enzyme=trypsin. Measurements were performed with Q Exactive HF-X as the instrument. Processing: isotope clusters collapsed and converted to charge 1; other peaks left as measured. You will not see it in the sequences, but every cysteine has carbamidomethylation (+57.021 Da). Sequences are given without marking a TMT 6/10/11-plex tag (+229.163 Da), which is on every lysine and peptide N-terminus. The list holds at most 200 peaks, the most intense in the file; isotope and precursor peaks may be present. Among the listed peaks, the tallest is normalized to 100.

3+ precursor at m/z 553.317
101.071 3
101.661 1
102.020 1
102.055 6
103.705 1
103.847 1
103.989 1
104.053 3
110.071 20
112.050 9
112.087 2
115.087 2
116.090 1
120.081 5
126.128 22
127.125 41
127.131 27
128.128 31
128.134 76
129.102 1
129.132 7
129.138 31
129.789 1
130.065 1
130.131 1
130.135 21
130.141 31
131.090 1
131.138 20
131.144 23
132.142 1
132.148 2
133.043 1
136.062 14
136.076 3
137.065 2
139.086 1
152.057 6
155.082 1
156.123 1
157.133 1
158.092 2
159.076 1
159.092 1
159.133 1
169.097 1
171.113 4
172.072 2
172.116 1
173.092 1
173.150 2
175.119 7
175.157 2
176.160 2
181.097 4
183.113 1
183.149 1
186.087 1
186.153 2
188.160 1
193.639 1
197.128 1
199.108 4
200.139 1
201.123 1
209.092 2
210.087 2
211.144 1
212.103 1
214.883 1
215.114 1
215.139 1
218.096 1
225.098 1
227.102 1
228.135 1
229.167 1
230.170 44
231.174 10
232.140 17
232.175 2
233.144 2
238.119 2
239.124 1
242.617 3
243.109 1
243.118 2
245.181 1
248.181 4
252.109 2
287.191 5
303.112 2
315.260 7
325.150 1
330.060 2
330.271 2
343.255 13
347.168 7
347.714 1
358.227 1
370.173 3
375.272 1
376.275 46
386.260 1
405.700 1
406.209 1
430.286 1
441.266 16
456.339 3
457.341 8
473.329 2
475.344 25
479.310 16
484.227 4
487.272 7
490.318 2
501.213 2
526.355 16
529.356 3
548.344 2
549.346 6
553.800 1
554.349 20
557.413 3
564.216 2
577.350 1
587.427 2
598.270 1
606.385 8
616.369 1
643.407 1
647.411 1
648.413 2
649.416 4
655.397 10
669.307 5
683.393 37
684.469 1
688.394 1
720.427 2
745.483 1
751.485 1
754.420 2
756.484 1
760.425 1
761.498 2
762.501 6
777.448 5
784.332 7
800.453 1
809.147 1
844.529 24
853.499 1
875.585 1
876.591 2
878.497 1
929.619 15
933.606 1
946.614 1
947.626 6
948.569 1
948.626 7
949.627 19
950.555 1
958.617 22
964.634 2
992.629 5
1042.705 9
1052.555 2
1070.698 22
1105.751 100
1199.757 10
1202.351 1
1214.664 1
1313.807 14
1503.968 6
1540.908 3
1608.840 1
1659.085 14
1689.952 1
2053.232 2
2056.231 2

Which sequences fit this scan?
GPGIEPTGNMVK 99%

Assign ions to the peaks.
102.06 immonium E; 104.05 immonium M; 126.13 tag reporter; 127.13 tag reporter; 127.13 tag reporter; 128.13 tag reporter; 128.13 tag reporter; 129.13 tag reporter; 129.14 tag reporter; 130.13 tag reporter; 130.14 tag reporter; 130.14 tag reporter; 131.14 tag reporter; 131.14 tag reporter; 132.14 tag reporter isotope; 132.15 tag reporter isotope; 230.17 cleaved tag; 231.17 cleaved tag isotope; 232.18 cleaved tag 2nd isotope; 287.19 b1+; 376.28 y1+; 441.27 b3+; 475.34 y2+; 606.39 y3+; 655.40 a5+; 683.39 b5+; 720.43 y4+; 760.43 y5-NH3+; 777.45 y5+; 878.50 y6+; 1052.56 b9+

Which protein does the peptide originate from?
Filamin-A (FLNA, P21333), residues 288 to 299.

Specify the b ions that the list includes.
b1, b3, b5 and b9.

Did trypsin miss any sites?
None.